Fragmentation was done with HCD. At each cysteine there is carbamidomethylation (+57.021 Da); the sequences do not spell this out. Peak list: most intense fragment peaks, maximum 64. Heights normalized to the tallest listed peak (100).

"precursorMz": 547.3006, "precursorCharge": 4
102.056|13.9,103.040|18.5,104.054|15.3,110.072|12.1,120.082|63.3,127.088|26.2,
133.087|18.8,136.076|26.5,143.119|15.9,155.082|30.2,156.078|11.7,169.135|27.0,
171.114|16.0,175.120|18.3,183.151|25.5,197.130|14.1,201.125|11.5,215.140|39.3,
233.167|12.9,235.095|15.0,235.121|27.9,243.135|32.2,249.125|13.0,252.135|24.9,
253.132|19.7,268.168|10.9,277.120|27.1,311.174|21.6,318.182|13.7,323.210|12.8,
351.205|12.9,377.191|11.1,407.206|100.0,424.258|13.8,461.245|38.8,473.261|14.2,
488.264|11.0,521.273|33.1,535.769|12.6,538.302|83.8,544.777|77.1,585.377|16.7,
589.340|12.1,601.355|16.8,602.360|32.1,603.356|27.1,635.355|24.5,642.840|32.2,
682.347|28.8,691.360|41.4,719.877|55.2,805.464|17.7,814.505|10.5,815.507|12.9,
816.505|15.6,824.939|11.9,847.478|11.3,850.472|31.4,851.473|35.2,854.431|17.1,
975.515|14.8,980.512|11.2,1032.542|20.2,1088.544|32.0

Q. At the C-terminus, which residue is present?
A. Histidine, symbol H.

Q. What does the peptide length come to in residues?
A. Residue count: 23.

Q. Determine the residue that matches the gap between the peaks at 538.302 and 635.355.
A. The interval measures 97.053 and matches proline (P), residue mass 97.053.

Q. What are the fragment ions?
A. 156.078 -> y1 | 253.132 -> y2 | 407.206 -> y4 | 854.431 -> y9 | 1088.544 -> y11 | 544.777 -> y11^2 | 642.840 -> y13^2 | 691.360 -> y14^2 | 461.245 -> y14^3 | 719.877 -> y15^2 | 824.939 -> y17^2 | 171.114 -> b2 | 424.258 -> b5 | 538.302 -> b6 | 635.355 -> b7 | 805.464 -> b9 | 235.121 -> y2-18 | 521.273 -> b6-17 | 143.119 -> a2 | 127.088 -> int GP-28 | 155.082 -> int GP | 169.135 -> int PV-28 | 197.130 -> int PV | 252.135 -> int GPP | 268.168 -> int PLG | 311.174 -> int PVN | 351.205 -> int GPPV | 488.264 -> int PVPHG | 110.072 -> immonium H

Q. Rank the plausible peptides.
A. IGGPVNPLGPPVPHGPHGVPGPH
Reliability: 99%

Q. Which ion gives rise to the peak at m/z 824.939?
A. The peak at m/z 824.939 belongs to y17^2, i.e. the last 17 residues (PLGPPVPHGPHGVPGPH), charge 2+.

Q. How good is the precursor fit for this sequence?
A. The mass error is +8.6 ppm, as the calculated m/z is 547.2959.

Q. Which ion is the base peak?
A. What appears at m/z 407.206 is y4, namely the last 4 residues (PGPH), charge 1+.